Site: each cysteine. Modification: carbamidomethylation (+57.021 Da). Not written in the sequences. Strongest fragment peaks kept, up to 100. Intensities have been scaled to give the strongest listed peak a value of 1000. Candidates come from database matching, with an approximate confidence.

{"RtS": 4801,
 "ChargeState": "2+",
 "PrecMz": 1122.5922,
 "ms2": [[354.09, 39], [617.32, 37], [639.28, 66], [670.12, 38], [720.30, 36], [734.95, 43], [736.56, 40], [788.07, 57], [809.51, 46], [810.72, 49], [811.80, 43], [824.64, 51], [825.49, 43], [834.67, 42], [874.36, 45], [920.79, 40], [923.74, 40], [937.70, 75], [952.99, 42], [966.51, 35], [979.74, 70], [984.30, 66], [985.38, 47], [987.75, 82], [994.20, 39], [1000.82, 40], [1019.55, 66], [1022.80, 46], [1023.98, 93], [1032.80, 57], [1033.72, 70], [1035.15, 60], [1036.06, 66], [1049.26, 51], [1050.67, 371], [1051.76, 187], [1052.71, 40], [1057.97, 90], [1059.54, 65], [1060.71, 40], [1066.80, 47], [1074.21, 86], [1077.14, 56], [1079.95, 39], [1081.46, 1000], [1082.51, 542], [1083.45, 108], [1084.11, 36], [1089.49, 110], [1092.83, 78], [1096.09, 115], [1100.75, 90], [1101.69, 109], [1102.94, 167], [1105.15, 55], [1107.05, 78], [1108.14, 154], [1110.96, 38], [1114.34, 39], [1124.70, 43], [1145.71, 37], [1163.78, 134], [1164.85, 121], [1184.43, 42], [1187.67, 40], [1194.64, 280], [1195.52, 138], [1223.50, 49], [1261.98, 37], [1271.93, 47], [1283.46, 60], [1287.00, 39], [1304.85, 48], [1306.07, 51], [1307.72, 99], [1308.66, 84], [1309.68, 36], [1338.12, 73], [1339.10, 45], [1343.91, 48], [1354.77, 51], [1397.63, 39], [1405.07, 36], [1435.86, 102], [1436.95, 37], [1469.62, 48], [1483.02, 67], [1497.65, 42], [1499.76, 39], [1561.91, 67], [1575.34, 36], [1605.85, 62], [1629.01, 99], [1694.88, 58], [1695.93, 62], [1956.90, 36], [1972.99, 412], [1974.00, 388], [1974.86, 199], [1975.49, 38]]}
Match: LLLALDGLQLLPMCESSSQR
Confidence: 90%
Modified residues: only the fixed ones | Formula: C96H166N26O31S2 | Monoisotopic mass: 2243.1654 Da | Mass error: +2.0 ppm | Cleavages seen: 6 of 19 | Species: Trypanosoma brucei
Peak identities: 1081.46 (y_9); 1194.64 (y_10 +L); 1307.72 (y_11 +L); 1435.86 (y_12 +Q); 1605.85 (y_14 +GL); 952.99 (y_17 2+ +ALD); 809.51 (b_8); 937.70 (b_9 +Q); 1050.67 (b_10 +L); 1163.78 (b_11 +L); 966.51 (y_8-H2O); 1032.80 (b_10-H2O); 1033.72 (b_10-NH3); 1145.71 (b_11-H2O); 1051.76 (b_10 isotope); 1082.51 (y_9 isotope); 1164.85 (b_11 isotope); 1195.52 (y_10 isotope); 1308.66 (y_11 isotope); 1436.95 (y_12 isotope)

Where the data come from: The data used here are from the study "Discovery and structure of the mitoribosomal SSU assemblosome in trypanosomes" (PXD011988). The sample was prepared from Trypanosoma brucei brucei TREU927. The sample: strain: TREU927; material: affinity-purified mitoribosomal small subunit assembly intermediate. The digesting enzyme was trypsin. Tandem mass spectra were obtained on LTQ Orbitrap Elite. The fragment scans are low resolution (about ±0.5 m/z).